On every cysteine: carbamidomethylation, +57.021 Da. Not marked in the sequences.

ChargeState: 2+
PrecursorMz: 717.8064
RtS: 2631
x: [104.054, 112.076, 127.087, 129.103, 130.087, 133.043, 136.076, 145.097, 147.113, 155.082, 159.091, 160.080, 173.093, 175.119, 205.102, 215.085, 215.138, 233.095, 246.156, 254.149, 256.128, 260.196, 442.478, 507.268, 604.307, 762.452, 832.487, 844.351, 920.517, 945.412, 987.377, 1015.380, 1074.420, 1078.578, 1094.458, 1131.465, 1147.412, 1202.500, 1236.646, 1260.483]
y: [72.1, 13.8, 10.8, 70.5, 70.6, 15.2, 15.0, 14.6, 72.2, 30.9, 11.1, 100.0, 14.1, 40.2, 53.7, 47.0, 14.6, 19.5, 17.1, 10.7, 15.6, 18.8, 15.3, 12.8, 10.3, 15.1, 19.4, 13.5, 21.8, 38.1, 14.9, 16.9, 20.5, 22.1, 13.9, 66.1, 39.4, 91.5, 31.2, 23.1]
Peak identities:
147.11: y1 +K
260.20: y2 +I
507.27: y4 +SC
844.35: y6 +WE[Cation:Na]
945.41: y7 +T
1131.47: y9 +GE
1202.50: y10 +A
233.10: b2 +MT
1015.38: b9
129.10: y1-H2O
130.09: y1-NH3
215.09: b2-H2O
205.10: a2
987.38: a9
145.10: internal-TA-CO
155.08: internal-TA-H2O
173.09: internal-TA
104.05: Imm-M
133.04: Imm-C(cam)
159.09: Imm-W
Putative peptide: MTAGETWESCIK plus a sodium ion in place of a proton (+21.982 Da), site not determined
Conf.: high, 90%
Not ruled out: none
Observed mass: 1433.598 Da

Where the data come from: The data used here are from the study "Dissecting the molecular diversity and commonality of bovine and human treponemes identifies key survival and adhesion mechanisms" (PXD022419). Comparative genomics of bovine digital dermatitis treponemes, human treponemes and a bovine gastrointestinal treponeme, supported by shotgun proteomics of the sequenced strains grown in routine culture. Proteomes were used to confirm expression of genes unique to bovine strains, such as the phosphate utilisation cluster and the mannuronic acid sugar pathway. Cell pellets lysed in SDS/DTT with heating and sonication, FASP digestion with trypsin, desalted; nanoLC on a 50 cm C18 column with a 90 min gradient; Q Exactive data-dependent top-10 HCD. Sample conditions: material: cell pellet. Digestion of the proteins employed trypsin. The instrument was Q Exactive.